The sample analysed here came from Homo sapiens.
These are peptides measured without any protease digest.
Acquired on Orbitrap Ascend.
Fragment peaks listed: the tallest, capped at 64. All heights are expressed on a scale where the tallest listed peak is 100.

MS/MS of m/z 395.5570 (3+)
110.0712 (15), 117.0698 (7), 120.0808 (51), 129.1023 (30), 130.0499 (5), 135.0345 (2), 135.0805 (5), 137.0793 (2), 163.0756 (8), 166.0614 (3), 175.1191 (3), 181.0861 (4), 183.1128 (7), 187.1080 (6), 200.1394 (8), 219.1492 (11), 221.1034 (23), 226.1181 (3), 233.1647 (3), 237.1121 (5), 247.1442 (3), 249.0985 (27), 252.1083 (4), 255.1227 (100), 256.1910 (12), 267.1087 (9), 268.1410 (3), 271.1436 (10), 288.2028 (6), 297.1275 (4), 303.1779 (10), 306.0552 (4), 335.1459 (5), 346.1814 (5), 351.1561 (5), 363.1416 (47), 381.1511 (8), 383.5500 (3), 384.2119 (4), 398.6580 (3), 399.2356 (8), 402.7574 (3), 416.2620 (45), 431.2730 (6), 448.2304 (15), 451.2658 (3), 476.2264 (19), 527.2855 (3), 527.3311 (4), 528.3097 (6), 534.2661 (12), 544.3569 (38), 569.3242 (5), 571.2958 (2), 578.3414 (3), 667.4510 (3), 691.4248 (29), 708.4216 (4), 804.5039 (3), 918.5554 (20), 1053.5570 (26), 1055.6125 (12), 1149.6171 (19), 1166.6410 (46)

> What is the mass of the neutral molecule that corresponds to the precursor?
The expression (m/z − 1.00728) × 3 evaluates to 1183.649 Da.

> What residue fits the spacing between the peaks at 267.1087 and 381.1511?
The match is asparagine (N): gap 114.0424, residue mass 114.0429.

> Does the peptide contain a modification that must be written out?
No.

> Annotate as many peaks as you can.
110.0712  immonium H
120.0808  immonium F
249.0985  b2-H2O+
252.1083  internal HN
267.1087  b2+
288.2028  y2+
363.1416  b3-H2O+
381.1511  b3+
399.2356  y3-NH3+
402.7574  y6++
416.2620  y3+
451.2658  y7-NH3++
476.2264  b4-H2O+
527.2855  b8++
527.3311  y4-NH3+
528.3097  y8++
544.3569  y4+
691.4248  y5+
804.5039  y6+
918.5554  y7+
1053.5570  b8+
1055.6125  y8+

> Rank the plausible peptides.
EHNLFKQRL
Confidence in the match: 0.99

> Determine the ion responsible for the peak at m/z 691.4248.
m/z 691.4248: y5+, the last 5 residues (FKQRL), charge 1+.

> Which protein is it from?
Endoplasmic reticulum-Golgi intermediate compartment protein 3 (ERGIC3, Q9Y282), residues 100 to 108.

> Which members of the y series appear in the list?
y2, y3, y4, y5, y6, y7 and y8.

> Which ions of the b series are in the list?
b2, b3 and b8.